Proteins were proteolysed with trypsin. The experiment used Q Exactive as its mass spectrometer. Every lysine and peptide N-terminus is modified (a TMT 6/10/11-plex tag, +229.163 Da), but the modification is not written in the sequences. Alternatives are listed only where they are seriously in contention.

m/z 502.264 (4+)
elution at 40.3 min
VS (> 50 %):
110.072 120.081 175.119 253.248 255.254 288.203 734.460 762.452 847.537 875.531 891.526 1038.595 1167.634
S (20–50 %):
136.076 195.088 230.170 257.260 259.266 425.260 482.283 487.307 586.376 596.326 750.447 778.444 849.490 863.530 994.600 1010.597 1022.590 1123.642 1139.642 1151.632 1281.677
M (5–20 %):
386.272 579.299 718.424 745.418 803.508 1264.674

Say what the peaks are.
175.119: y1
288.203: y2
425.260: y3
482.283: y4
596.326: y5
386.272: b1
762.452: b4
875.531: b5
1038.595: b6
1167.634: b7
1281.677: b8
579.299: y5-NH3
745.418: b4-NH3
847.537: a5
1010.597: a6
1139.642: a7
195.088: internal GH
110.072: Imm-H
120.081: Imm-F
136.076: Imm-Y
230.170: cleaved tag

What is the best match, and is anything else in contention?
RFQTLYENENGHIR, probability 99%

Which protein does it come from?
Provicilin (P02854, Pisum sativum), residues 29 to 42 (shared; other genes: 9).

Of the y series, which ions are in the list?
y1, y2, y3, y4 and y5.

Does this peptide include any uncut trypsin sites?
1, C-terminal to R1.

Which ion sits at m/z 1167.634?
That's b7 at m/z 1167.634, in other words the first 7 residues (RFQTLYE), charge 1+.